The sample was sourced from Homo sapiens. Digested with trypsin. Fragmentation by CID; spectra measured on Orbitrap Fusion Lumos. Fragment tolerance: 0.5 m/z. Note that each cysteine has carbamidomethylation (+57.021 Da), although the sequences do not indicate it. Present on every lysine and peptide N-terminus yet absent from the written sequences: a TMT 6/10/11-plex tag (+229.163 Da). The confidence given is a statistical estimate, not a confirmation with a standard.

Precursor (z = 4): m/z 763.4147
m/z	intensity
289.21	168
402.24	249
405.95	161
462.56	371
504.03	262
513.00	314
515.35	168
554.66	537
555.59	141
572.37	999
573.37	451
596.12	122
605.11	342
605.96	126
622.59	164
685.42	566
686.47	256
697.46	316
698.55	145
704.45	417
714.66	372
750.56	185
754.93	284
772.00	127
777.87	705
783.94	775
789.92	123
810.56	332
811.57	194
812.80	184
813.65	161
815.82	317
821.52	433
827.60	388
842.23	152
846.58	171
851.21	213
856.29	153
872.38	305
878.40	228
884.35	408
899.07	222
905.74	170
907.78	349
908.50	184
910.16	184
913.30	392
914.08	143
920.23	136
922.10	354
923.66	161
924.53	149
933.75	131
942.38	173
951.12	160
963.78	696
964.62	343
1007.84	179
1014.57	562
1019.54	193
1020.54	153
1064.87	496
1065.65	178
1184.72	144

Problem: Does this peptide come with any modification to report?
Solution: Nope.

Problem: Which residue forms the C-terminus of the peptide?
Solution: The residue is arginine (R).

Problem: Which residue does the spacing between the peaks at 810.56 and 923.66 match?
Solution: The difference is 113.10, which corresponds to leucine or isoleucine (L/I), residue mass 113.08.

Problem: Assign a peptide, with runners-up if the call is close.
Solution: {"AVSPLLLTTTNSSEGLSMGNYIGLINR": "99%"}

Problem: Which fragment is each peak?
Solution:
289.21	y2
402.24	y3
515.35	y4
572.37	y5
573.37	y5 iso1
685.42	y6
686.47	y6 iso1
697.46	b5
698.55	b5 iso1
704.45	y13^2
810.56	b6
811.57	b6 iso1
842.23	b15-H2O^2
851.21	b15^2
856.29	y16^2
907.78	b16^2
913.30	y17^2
923.66	b7
951.12	b17^2
963.78	y18^2
1019.54	y9
1020.54	y9 iso1
1064.87	y20^2

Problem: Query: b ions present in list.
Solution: b5, b6, b7, b15, b16 and b17.

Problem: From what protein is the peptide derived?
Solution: Interferon-induced, double-stranded RNA-activated protein kinase (EIF2AK2, P19525), residues 81 to 107.

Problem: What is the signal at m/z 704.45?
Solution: The identity of the m/z 704.45 peak is y13^2: the last 13 residues (GLSMGNYIGLINR), charge 2+.